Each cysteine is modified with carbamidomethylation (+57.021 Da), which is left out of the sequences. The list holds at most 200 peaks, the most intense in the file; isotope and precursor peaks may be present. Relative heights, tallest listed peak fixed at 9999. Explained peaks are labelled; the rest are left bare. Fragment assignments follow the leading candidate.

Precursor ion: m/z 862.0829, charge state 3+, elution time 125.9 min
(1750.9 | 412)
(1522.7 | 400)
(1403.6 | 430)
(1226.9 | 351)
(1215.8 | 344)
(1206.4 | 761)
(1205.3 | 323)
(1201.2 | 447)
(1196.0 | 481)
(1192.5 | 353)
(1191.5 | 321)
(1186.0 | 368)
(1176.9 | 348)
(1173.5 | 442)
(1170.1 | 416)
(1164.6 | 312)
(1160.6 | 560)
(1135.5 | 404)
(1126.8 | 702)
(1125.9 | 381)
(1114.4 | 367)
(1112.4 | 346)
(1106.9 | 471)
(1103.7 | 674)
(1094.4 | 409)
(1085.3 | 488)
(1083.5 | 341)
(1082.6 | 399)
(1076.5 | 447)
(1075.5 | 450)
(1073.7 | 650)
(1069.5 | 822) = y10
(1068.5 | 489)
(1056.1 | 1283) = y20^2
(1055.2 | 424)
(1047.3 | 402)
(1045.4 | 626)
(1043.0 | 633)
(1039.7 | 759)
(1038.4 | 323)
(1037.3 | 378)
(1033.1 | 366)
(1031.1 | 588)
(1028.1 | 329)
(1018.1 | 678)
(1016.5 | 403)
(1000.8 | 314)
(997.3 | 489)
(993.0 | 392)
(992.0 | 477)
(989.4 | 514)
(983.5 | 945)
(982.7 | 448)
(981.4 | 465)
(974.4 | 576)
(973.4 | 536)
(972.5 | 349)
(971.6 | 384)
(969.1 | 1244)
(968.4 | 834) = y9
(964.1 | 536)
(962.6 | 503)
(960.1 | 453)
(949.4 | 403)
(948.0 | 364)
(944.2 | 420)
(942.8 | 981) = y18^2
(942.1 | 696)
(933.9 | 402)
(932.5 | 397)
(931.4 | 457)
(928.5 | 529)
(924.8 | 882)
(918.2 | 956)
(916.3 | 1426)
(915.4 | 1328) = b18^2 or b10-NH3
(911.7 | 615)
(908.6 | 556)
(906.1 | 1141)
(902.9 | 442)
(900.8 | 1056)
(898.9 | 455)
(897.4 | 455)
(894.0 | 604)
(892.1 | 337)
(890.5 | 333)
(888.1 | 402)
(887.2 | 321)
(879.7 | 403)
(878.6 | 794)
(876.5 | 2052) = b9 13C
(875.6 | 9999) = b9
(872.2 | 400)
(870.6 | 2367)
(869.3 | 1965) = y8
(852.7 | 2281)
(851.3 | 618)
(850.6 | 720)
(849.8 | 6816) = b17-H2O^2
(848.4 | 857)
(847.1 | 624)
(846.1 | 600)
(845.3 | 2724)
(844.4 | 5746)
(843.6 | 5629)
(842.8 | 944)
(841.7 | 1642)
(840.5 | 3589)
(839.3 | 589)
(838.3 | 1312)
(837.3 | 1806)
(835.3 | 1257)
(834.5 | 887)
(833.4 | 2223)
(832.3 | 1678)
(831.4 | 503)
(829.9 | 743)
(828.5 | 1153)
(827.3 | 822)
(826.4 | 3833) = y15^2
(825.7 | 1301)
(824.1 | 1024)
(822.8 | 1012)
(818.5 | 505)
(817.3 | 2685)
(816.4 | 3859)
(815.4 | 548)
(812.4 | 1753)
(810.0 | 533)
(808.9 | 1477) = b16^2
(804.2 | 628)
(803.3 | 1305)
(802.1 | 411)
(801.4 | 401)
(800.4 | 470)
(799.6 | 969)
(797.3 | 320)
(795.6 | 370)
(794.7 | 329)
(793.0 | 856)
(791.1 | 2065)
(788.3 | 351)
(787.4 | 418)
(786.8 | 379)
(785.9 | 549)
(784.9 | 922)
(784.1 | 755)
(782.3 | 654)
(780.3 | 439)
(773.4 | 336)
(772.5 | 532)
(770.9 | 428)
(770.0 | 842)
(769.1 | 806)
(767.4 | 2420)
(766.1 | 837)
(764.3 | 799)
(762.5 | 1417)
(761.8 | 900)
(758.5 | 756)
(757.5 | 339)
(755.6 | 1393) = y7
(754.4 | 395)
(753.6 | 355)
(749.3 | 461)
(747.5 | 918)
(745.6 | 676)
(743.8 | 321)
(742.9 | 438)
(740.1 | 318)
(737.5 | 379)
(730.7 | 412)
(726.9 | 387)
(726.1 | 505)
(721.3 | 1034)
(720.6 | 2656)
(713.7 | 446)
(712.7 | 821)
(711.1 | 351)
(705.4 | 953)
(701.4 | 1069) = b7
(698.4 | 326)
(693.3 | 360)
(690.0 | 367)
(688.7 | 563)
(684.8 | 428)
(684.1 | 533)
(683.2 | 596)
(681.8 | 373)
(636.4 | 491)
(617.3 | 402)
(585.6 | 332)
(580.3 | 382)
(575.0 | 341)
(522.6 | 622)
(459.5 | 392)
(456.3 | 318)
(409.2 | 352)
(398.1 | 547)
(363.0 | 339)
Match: GDSTLQVSSGLNENLTVNGGGWNEK[+8.0142]
Est. probability: 0.80
Neutral mass: 2583.227 Da

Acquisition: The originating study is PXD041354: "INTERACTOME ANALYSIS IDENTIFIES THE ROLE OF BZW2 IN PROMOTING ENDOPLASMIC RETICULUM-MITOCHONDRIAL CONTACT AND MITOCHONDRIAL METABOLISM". In terms of species, the sample is from Homo sapiens. Experimental condition: strain: HEK293; material: cells; genotype: stable BZW2 expression; extract: anti-FLAG immunoprecipitation. Enzyme: trypsin. Instrument used: Orbitrap Fusion. Fragmentation used: CID. Expect fragment mass errors of up to 0.5 m/z.